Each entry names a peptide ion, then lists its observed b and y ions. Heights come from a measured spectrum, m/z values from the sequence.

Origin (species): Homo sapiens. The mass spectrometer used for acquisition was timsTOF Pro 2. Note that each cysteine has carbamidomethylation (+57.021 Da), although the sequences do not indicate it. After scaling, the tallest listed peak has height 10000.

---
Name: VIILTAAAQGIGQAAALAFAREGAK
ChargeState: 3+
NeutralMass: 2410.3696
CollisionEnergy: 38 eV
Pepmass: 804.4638
MZ: [213.1598, 326.2438, 439.3279, 540.3755, 552.8116, 560.3151, 611.4127, 631.3522, 652.3595, 680.8702, 682.4498, 737.4122, 753.4869, 765.9230, 778.4206, 829.9523, 849.4577, 865.4708, 881.5455, 900.9894, 936.5079, 938.5670, 962.5418, 987.0318, 1033.5789, 1043.5739, 1100.1158, 1104.6160, 1175.6531, 1360.7332, 1530.8387]
i: [1758, 10000, 2571, 1230, 220, 2351, 2131, 2263, 2241, 2571, 2900, 879, 198, 3757, 1428, 9536, 2527, 4966, 461, 5034, 4109, 1494, 3428, 8481, 1868, 3911, 2812, 1604, 1516, 1538, 2219]
label: ["b2", "b3", "b4", "b5", "y11^2+", "y5", "b6", "y6", "y13^2+", "y14^2+", "b7", "y15^2+", "b8", "y16^2+", "y7", "y17^2+", "y8", "y18^2+", "b9", "y19^2+", "y20^2+", "b10", "y9", "y21^2+", "y10", "y22^2+", "y23^2+", "y11", "y12", "y14", "y16"]

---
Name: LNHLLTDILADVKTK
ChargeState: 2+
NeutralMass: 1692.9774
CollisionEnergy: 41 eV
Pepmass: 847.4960
MZ: [475.3239, 478.2773, 590.3508, 591.3613, 661.3879, 887.5560, 1002.5830, 1033.6040, 1104.6411, 1216.7147, 1219.6681, 1318.7366]
i: [5278, 7041, 4561, 10000, 9521, 3999, 7520, 2720, 4880, 9121, 800, 4961]
label: ["y4", "b4", "y5", "b5", "y6", "y8", "y9", "b9", "b10", "y11", "b11", "b12"]

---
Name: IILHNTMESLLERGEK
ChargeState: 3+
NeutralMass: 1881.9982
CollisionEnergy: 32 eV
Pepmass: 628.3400
MZ: [227.1754, 340.2595, 366.2060, 422.7480, 466.2640, 476.7497, 477.3184, 489.2780, 520.2657, 530.7853, 576.8077, 591.3613, 596.3055, 618.3206, 646.8294, 692.4090, 703.8508, 731.4046, 772.3803, 804.4323, 823.4495, 828.9223, 844.4887, 868.9536, 885.4644, 931.5207, 952.4921, 1039.5240, 1060.5634, 1152.6082, 1191.6038, 1394.7349, 1406.6945]
i: [258, 2783, 4458, 2783, 4355, 2937, 2371, 3530, 2036, 3711, 2551, 1598, 4355, 2732, 2371, 2217, 2654, 3350, 4355, 1804, 2010, 10000, 2991, 3015, 2654, 1804, 1289, 2527, 1598, 902, 1417, 335, 1108]
label: ["b2", "b3", "y6^2+", "y7^2+", "y8^2+", "b8^2+", "b4", "y4", "b9^2+", "y9^2+", "b10^2+", "b5", "y10^2+", "y5", "y11^2+", "b6", "y12^2+", "y6", "y13^2+", "b14^2+", "b7", "y14^2+", "y7", "b15^2+", "y15^2+", "y8", "b8", "b9", "y9", "b10", "y10", "b12", "y12"]

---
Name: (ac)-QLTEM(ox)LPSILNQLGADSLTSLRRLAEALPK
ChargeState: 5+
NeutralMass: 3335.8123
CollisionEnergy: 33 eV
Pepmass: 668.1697
MZ: [244.1656, 357.2496, 449.2794, 557.3293, 741.4505, 835.4834, 871.0020, 899.5127, 956.0547, 1077.1055]
i: [4294, 8784, 6411, 10000, 1346, 4424, 6284, 6411, 5898, 6216]
label: ["y2", "y3", "y8^2+", "y5", "y7", "y15^2+", "y16^2+", "y17^2+", "y18^2+", "y20^2+"]

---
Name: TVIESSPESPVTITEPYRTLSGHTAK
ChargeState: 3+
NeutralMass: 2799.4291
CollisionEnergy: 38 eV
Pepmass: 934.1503
MZ: [314.2074, 319.1976, 443.2500, 513.2780, 530.2820, 600.3100, 617.3141, 714.3668, 843.4094, 936.0047, 1044.0420, 1044.5284, 1092.5684, 1126.5626, 1136.0845, 1179.6005, 1244.1217, 1300.6638, 1460.7493]
i: [7734, 4968, 3271, 6982, 10000, 4968, 3584, 3020, 3711, 9307, 4402, 7485, 5347, 3333, 7295, 6602, 4905, 4087, 3081]
label: ["b3", "y3", "b4", "y5", "b5", "y6", "b6", "b7", "b8", "y17^2+", "y19^2+", "b19^2+", "y20^2+", "b11", "y21^2+", "y22^2+", "y23^2+", "y24^2+", "y13"]

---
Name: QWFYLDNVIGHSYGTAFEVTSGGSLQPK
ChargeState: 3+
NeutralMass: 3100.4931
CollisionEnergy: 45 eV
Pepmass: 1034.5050
MZ: [244.1656, 315.1452, 462.2136, 485.3082, 625.2769, 629.3617, 686.3832, 773.4152, 874.4629, 891.4177, 926.9363, 973.5313, 1000.4705, 1066.4993, 1102.5739, 1114.5260, 1179.5834, 1182.5769, 1237.0765, 1239.1190, 1249.6423, 1320.6506, 1320.6794, 1394.1848, 1487.2245]
i: [5264, 10000, 7197, 4880, 6763, 2898, 3188, 5361, 3381, 4155, 4541, 4250, 5073, 3816, 3479, 2803, 1208, 2610, 3237, 6616, 1353, 4443, 2754, 4348, 1305]
label: ["y2", "b2", "b3", "y4", "b4", "y6", "y7", "y8", "y9", "b15^2+", "b16^2+", "y10", "b17^2+", "b8", "y11", "b19^2+", "b9", "y23^2+", "b22^2+", "y24^2+", "y12", "y25^2+", "y13", "y26^2+", "y27^2+"]

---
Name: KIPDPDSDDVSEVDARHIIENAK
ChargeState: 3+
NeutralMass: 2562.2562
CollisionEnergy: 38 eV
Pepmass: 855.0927
MZ: [454.2660, 526.3040, 633.3517, 666.3457, 790.9232, 848.4366, 949.4661, 1006.9796, 1055.5060, 1113.0194, 1161.5459, 1173.5641]
i: [3787, 8716, 8213, 3713, 4500, 6216, 7144, 5142, 8501, 6216, 10000, 5645]
label: ["b4", "y9^2+", "y11^2+", "b6", "y14^2+", "y15^2+", "y17^2+", "y18^2+", "y19^2+", "y20^2+", "y21^2+", "b21^2+"]

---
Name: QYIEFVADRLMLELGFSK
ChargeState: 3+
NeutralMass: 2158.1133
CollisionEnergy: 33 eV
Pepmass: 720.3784
MZ: [405.2133, 551.3188, 618.3246, 680.3614, 690.3712, 739.9054, 793.4454, 813.4396, 877.9609, 924.4859, 934.5029, 1016.0346, 1308.6980]
i: [4663, 3887, 5181, 3989, 7666, 5024, 4871, 5854, 5024, 3782, 10000, 4041, 3005]
label: ["b3", "y5", "b10^2+", "y6", "y12^2+", "y13^2+", "y7", "y14^2+", "y15^2+", "y8", "y16^2+", "y17^2+", "y11"]

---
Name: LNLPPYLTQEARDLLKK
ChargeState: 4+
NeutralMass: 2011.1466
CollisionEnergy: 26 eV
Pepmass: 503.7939
MZ: [194.6496, 341.2183, 388.2918, 438.2711, 486.7955, 535.3239, 550.8248, 601.3486, 657.8906, 698.3872, 739.4223, 787.9487, 811.4713, 836.4750, 972.5837]
i: [443, 6011, 1182, 4631, 4041, 4680, 6699, 10000, 6504, 6846, 4041, 4976, 4729, 7144, 542]
label: ["y3^2+", "b3", "y3", "b4", "y8^2+", "b5", "y9^2+", "y10^2+", "y11^2+", "b6", "y12^2+", "y13^2+", "b7", "y14^2+", "y8"]

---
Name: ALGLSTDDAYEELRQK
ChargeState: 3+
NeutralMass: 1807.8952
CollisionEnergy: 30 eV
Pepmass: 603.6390
MZ: [242.1499, 431.2725, 518.7747, 544.3566, 633.8017, 673.3992, 684.3255, 727.8416, 784.3835, 802.4418, 812.8943, 869.4363, 965.5051, 1266.5961]
i: [4695, 2175, 5269, 4810, 4314, 2634, 4390, 4160, 3550, 3245, 10000, 2710, 3550, 1947]
label: ["b3", "y3", "y8^2+", "y4", "y10^2+", "y5", "y11^2+", "y12^2+", "y13^2+", "y6", "y14^2+", "y15^2+", "y7", "y10"]

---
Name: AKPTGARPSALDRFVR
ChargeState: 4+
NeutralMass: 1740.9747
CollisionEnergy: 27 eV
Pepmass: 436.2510
MZ: [289.1821, 297.1921, 421.2558, 438.7561, 455.2613, 482.2722, 530.7985, 577.3569, 644.3677, 661.3704, 672.8784, 692.3839, 771.9286]
i: [7627, 4038, 6089, 769, 3911, 7822, 10000, 6348, 7114, 3142, 5640, 7437, 5000]
label: ["y4^2+", "b3", "y3", "y7^2+", "b5", "y8^2+", "y9^2+", "y4", "y11^2+", "b13^2+", "y12^2+", "y5", "y14^2+"]